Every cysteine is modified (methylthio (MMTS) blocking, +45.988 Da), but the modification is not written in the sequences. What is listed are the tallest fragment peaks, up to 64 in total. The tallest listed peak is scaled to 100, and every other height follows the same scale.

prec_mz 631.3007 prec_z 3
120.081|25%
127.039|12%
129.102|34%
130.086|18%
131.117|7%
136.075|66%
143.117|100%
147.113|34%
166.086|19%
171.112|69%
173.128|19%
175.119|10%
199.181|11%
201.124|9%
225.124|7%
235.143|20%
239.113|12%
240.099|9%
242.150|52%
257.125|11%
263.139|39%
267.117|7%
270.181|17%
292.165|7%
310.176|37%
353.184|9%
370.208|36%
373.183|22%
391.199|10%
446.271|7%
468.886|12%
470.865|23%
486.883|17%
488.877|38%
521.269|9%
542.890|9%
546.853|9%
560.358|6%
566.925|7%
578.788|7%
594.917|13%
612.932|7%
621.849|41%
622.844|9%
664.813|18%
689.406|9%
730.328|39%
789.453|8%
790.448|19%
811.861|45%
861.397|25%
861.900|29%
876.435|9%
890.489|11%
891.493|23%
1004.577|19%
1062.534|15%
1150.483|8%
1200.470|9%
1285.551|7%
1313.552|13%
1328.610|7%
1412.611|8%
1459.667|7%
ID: AVVYMGDDERGEFIYK (prob. 0.99)
Molecular formula: C85H126N20O27S
Theoretical neutral mass: 1890.8822 Da
Matched intensity: 51%
Cleavages seen: 8 of 15
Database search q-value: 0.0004
Annotated peaks: Imm-F (120.081) | y1-H2O (129.102) | y1-NH3 (130.086) | Imm-Y (136.075) | a2 (143.117) | y1 (147.113) | b2 (171.112) | int VY-CO (235.143) | int VY (263.139) | b3 (270.181) | y2-H2O (292.165) | y2 (310.176) | y8 2+ (521.269) | y9 2+ (578.788) | y11 2+ (664.813) | y12 2+ (730.328) | y13 2+ (811.861) | y14 2+ (861.397) | y14 2+ iso1 (861.900) | y11 (1328.610)

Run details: Digestion: trypsin. Fragmentation by HCD; spectra measured on Orbitrap Exploris 480.